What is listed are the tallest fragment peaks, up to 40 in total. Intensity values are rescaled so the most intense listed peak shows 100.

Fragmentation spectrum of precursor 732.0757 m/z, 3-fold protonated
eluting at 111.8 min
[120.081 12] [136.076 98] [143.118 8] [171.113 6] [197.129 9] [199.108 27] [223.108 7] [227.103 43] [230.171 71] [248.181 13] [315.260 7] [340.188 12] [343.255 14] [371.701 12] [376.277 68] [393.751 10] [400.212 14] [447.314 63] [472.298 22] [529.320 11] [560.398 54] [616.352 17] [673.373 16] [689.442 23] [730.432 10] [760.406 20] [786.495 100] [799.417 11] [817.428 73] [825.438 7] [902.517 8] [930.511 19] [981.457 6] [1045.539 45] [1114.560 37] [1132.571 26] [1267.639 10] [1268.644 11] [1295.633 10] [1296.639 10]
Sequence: [TMT6plex]-LEGSGSGLDSYLPELAK[TMT6plex] (99%)
Precursor mass error: +5.4 ppm | Matched intensity: 91% | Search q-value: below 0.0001 | From protein: Dedicator of cytokinesis protein 9 (Dock9, Q8BIK4) | Protein positions: 316-332 | Organism: Mus musculus | Precursor neutral mass: 2193.205 Da
Ion assignments:
[120.081 12](none) [136.076 98](immonium Y) [143.118 8](int. GL-CO) [171.113 6](int. GL) [197.129 9](none) [199.108 27](int. PE-CO) [223.108 7](none) [227.103 43](int. PE) [230.171 71](whole tag) [248.181 13](none) [315.260 7](a1+) [340.188 12](int. LPE) [343.255 14](b1+) [371.701 12](none) [376.277 68](y1+) [393.751 10](y5++) [400.212 14](none) [447.314 63](y2+) [472.298 22](b2+) [529.320 11](b3+) [560.398 54](y3+) [616.352 17](b4+) [673.373 16](b5+) [689.442 23](y4+) [730.432 10](none) [760.406 20](b6+) [786.495 100](y5+) [799.417 11](b7-H2O+) [817.428 73](b7+) [825.438 7](none) [902.517 8](a8+) [930.511 19](b8+) [981.457 6](none) [1045.539 45](b9+) [1114.560 37](b10-H2O+) [1132.571 26](b10+) [1267.639 10](a11+) [1268.644 11](a11+ iso1) [1295.633 10](b11+) [1296.639 10](b11+ iso1)

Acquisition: The sample under study is from Mus musculus. Sample conditions: material: spinal cord, Triton X-100 insoluble fraction; extract: 0.5% Triton X-100 insoluble fraction. The protein sample was treated with trypsin for digestion. Measured on Orbitrap Fusion Lumos.